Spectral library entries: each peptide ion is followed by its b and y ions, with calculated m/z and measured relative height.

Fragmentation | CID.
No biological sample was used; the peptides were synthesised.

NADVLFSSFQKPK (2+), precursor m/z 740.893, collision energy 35
244.17 12 y2
301.11 17 b3
372.26 14 y3
400.18 20 b4
484.76 7 y8²⁺
500.32 5 y4
513.27 18 b5
541.31 4 y9²⁺
590.84 33 y10²⁺
647.39 12 y5
648.35 39 y11²⁺
660.34 12 b6
683.87 10 y12²⁺
734.42 20 y6
747.37 1 b7
821.45 67 y7
834.40 2 b8
968.52 100 y8
981.47 5 b9
1081.60 71 y9
1109.53 10 b10
1180.67 13 y10
1237.62 13 b11
1295.70 8 y11

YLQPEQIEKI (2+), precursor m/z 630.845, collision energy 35
260.20 9 y2
277.15 20 b2
389.24 5 y3
405.21 28 b3
492.77 17 y8²⁺
502.32 4 y4
549.31 2 y9²⁺
565.30 5 b9²⁺
759.42 7 y6
856.48 100 y7
872.45 7 b7
984.54 21 y8
1001.49 16 b8

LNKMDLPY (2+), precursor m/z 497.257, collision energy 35
182.08 9 y1
228.13 6 b2
279.13 100 y2
356.23 2 b3
392.22 26 y3
406.72 22 b7²⁺
487.27 6 b4
602.30 17 b5
638.29 3 y5
715.38 86 b6
766.38 20 y6
812.43 9 b7
880.42 6 y7

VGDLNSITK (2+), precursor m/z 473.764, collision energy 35
147.11 4 y1
157.10 16 b2
248.16 20 y2
272.12 28 b3
361.24 7 y3
385.21 13 b4
395.72 6 y7²⁺
424.23 3 y8²⁺
448.28 21 y4
499.25 7 b5
562.32 61 y5
586.28 2 b6
675.40 35 y6
699.37 7 b7
790.43 93 y7
800.41 6 b8
847.45 100 y8

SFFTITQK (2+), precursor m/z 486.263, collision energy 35
147.11 1 y1
235.11 36 b2
275.17 1 y2
369.21 12 y6²⁺
376.22 13 y3
382.18 10 b3
442.75 2 y7²⁺
590.35 27 y5
596.31 4 b5
697.36 1 b6
737.42 100 y6
825.41 5 b7

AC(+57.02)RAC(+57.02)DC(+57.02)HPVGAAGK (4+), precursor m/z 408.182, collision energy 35
147.11 2 y1
194.59 3 b3²⁺
204.13 3 y2
230.11 2 b4²⁺
232.08 3 b2
275.17 4 y3
300.18 54 y7²⁺
310.13 4 b5²⁺
337.83 1 y10³⁺
344.46 3 b8³⁺
346.21 1 y4
367.64 8 b6²⁺
368.71 6 y8²⁺
376.81 1 b9³⁺
388.18 5 b3
391.17 4 y11³⁺
403.23 18 y5
448.72 26 y9²⁺
452.52 3 b12³⁺
459.21 3 b4
466.88 63 y13³⁺
476.20 17 b13³⁺
502.30 27 y6
506.24 21 y10²⁺
516.18 30 b8²⁺
520.23 100 y14³⁺
564.71 3 b9²⁺
586.25 6 y11²⁺
599.35 13 y7
621.77 4 y12²⁺
642.76 4 b11²⁺
678.27 12 b12²⁺
713.79 3 b13²⁺
734.27 1 b6
894.30 2 b7

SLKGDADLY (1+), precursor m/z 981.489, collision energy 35
329.22 2 b3
386.24 3 b4
501.27 16 b5
572.30 23 b6
653.28 4 y6
687.33 58 b7
781.37 51 y7
800.41 100 b8
894.46 1 y8

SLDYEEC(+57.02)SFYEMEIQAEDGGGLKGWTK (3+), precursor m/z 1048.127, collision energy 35
316.15 3 b3
434.24 2 y3
452.26 4 y9²⁺
479.21 3 b4
491.26 2 y4
509.77 2 y10²⁺
574.29 1 y11²⁺
608.26 4 b5
609.81 3 y12²⁺
619.36 1 y5
673.84 4 y13²⁺
730.38 4 y14²⁺
732.44 1 y6
737.30 4 b6
789.46 2 y7
794.90 3 y15²⁺
860.42 8 y16²⁺
897.33 5 b7
903.50 8 y9
924.94 13 y17²⁺
984.36 8 b8
1006.48 33 y18²⁺
1018.53 4 y10
1080.01 19 y19²⁺
1123.53 48 y20²⁺
1131.43 2 b9
1147.57 2 y11
1203.54 74 y21²⁺
1218.61 2 y12
1268.06 100 y22²⁺
1294.49 3 b10
1332.58 65 y23²⁺
1346.67 2 y13
1414.11 37 y24²⁺
1423.54 2 b11
1459.75 2 y14
1471.63 44 y25²⁺
1554.58 1 b12
1683.62 1 b13